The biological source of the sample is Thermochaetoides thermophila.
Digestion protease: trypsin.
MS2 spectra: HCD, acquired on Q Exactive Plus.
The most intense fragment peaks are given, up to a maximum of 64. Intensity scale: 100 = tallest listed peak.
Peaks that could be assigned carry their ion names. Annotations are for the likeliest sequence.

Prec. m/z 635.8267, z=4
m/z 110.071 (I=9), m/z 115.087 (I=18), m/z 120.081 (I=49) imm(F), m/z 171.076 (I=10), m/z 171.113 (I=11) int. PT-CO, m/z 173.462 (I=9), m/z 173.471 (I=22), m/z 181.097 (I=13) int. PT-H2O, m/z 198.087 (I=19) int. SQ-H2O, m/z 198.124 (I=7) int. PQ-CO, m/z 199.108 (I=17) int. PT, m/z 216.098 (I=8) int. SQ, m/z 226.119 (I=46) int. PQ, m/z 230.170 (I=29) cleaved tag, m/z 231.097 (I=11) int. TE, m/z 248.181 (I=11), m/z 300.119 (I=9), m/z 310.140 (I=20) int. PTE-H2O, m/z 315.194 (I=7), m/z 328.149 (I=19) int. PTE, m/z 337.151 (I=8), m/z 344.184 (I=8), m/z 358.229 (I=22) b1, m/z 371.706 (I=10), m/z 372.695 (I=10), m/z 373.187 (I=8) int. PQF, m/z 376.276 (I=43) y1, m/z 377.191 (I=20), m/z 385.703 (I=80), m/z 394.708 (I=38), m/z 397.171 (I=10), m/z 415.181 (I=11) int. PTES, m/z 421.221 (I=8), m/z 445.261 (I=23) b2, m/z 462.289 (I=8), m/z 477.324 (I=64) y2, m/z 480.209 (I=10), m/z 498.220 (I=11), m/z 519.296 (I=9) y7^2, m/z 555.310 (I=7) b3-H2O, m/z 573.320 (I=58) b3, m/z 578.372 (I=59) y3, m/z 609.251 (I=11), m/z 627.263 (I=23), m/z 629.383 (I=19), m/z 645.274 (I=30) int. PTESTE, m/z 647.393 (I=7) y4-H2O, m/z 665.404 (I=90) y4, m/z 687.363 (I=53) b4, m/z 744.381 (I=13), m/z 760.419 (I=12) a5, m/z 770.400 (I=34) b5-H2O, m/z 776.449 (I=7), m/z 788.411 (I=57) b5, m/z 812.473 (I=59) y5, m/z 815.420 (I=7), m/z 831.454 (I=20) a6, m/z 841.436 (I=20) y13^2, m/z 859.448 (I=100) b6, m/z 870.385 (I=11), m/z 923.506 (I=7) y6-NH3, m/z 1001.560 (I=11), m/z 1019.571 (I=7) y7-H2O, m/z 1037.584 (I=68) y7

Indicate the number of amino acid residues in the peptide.
The peptide is 19 residues long.

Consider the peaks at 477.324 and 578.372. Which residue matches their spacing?
The spacing comes out at 101.048. That corresponds to threonine (T), residue mass 101.048.

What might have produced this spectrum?
[TMT6plex]-QSQNTAPTESTEPQFSTTK[TMT6plex] (confidence 0.99)

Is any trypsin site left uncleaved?
No missed sites.

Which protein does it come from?
UBL3-like ubiquitin domain-containing protein (CTHT_0039510, G0S4A8, Chaetomium thermophilum), residues 16 to 34.

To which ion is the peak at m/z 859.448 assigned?
m/z 859.448 is assigned as b6, that is, the first 6 residues (QSQNTA), charge 1+.